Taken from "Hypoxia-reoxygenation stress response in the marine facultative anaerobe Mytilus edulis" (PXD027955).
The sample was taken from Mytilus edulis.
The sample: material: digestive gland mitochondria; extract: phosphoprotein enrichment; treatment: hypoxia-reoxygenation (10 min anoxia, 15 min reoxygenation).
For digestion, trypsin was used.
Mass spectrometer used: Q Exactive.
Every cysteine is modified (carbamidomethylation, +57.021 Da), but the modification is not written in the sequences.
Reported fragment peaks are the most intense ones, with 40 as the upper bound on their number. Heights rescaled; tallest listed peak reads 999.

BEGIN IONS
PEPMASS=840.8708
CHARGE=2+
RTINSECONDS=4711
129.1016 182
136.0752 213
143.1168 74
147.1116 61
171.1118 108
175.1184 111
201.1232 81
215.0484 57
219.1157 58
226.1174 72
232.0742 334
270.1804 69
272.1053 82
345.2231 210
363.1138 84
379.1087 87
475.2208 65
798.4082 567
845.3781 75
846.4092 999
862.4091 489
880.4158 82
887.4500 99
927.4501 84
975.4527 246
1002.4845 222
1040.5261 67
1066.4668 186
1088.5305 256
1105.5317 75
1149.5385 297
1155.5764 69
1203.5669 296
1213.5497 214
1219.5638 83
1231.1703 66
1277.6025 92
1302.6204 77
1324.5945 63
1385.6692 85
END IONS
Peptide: ACM(ox)VDLEPGTMDAVR - firm, 99%
Modified residues: oxidation on M3 | Molecular formula: C67H113N19O25S3 | Calculated monoisotopic mass: 1679.7317 Da | Taxon: Mytilus edulis | Order taken from the database: A1-C2, P8-D12, A13-V14
Peaks accounted for:
  175.12 y1
  232.07 b2
  345.22 y3
  379.11 b3
  475.22 int M(ox)VDL
  846.41 y8
  975.45 y9
  1088.53 y10
  1203.57 y11
  1302.62 y12
  1385.67 y13-CH4SO